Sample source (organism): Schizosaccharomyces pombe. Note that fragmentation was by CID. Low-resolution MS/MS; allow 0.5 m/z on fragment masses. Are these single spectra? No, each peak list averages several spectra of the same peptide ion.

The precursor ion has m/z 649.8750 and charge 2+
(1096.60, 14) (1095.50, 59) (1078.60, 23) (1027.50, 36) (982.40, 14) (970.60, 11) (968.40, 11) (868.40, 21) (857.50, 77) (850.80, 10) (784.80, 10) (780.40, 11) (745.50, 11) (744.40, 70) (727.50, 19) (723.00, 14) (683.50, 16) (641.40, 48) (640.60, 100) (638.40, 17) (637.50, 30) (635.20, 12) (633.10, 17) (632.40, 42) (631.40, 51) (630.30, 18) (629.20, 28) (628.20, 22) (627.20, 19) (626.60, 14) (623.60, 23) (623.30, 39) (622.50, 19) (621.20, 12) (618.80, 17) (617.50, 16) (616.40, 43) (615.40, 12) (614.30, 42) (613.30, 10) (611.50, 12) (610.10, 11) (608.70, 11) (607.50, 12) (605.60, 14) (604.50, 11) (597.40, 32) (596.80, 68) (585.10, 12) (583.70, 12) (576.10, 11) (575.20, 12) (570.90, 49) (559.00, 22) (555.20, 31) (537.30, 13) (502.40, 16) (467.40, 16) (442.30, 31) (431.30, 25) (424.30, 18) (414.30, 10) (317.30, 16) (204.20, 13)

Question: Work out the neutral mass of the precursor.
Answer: Result 1297.735 Da; calc: (m/z − 1.00728) × 2.

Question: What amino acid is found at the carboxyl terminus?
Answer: Residue: lysine (K).

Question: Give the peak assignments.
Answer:
parent-H2O++: 640.60
y_8+: 857.50
y_7+: 744.40
b_11+: 1095.50
y_11++: 570.90
y_6+: 616.40
y_10+: 1027.50
b_5+: 442.30
b_6+: 555.20
y_4+: 431.30
b_11-NH3+: 1078.60
b_9+: 868.40
b_5-H2O+: 424.30
y_3+: 317.30
y_6+ M+1: 617.50
b_7+: 683.50
y_5+: 502.40
b_10+: 982.40
b_11+ M+1: 1096.60
y_2+: 204.20
b_6-H2O+: 537.30
y_9+: 970.60
y_7+ M+1: 745.50
b_8-NH3+: 780.40
a_5+ or y_4-NH3+: 414.30

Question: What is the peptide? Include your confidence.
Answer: SAIGLIQNANIGK
Match probability: 0.99

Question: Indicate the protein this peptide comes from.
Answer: Putative cargo-transport protein ypp1 (ypp1, O94441), residues 174 to 186.

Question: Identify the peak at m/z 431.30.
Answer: m/z: 431.30 | Ion: y_4+ | Description: the last 4 residues (NIGK), charge 1+

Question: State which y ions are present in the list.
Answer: y2, y3, y4, y5, y6, y7, y8, y9, y10 and y11.